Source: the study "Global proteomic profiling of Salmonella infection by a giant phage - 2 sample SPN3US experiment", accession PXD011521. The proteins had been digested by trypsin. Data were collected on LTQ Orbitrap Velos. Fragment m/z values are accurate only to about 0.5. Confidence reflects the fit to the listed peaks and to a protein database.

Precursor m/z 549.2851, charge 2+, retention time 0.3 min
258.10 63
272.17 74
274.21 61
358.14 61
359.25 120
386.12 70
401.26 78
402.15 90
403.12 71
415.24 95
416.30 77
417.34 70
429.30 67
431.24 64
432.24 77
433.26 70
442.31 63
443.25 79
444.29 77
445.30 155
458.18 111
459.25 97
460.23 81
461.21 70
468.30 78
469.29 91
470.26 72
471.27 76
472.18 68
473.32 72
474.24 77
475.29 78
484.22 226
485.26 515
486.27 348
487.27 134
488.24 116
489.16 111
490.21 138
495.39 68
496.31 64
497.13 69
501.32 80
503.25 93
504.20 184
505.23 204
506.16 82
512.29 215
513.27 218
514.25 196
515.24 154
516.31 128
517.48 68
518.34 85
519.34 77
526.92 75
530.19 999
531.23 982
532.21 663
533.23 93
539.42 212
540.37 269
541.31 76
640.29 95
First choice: AAESVQHTVR, strong, 90%
Elemental formula: C45H76N16O16 | Matched intensity: 10% | Precursor neutral mass: 1096.556 Da | Order not shown by the fragments: A1-E3, H7-T8, V9-R10
Fragment ions:
  272.17 b(3)
  274.21 y(2)
  359.25 b(4)
  458.18 b(5)
  512.29 y(4)
  540.37 prec-H2O++
  640.29 y(5)